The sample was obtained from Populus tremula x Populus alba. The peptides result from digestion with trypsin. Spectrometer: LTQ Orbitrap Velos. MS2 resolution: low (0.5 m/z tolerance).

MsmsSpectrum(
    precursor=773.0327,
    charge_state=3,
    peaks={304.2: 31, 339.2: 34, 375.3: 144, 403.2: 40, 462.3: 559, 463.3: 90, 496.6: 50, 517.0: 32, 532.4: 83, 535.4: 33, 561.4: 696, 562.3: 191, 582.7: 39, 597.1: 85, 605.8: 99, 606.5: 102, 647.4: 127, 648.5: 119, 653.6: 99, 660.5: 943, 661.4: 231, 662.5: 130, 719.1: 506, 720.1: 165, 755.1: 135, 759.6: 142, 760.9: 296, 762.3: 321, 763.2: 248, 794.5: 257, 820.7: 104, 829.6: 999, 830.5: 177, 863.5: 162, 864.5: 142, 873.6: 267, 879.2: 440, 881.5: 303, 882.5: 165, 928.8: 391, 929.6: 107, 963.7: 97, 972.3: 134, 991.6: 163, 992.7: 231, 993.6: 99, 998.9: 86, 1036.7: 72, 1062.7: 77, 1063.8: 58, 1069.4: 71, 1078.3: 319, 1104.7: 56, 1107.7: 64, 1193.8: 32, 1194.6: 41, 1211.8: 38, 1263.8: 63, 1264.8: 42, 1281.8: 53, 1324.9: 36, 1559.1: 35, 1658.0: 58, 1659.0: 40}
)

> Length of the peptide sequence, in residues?
Number of residues: 21.

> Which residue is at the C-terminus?
Arginine (R)

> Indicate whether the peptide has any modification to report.
No modifications to list.

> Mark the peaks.
y2 = 304.2, y3 = 375.3, b4 = 403.2, y4 = 462.3, y4 isotope = 463.3, b5 = 532.4, y5 = 561.4, y11++ = 605.8, b6 = 647.4, y6 = 660.5, y6 isotope = 661.4, y13++ = 719.1, y7 = 759.6, y14++ = 762.3, b7 = 794.5, b15-H2O++ = 820.7, b15++ = 829.6, b8-H2O = 863.5, y8 = 873.6, b16++ = 879.2, b8 = 881.5, b8 isotope = 882.5, b17++ = 928.8, b18++ = 972.3, y9 = 1036.7, b10 = 1107.7, y11-NH3 = 1193.8, b11 = 1194.6, b12 = 1281.8

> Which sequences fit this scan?
* TSLTEDFSPESSYNVVVSAER, 0.99

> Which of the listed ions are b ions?
b4, b5, b6, b7, b8, b10, b11, b12, b15, b16, b17 and b18.

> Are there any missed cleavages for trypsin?
None present.

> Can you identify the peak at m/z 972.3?
Identity of m/z 972.3: b18++ - the first 18 residues (TSLTEDFSPESSYNVVVS), charge 2+.

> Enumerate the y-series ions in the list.
y2, y3, y4, y5, y6, y7, y8, y9, y11, y13 and y14.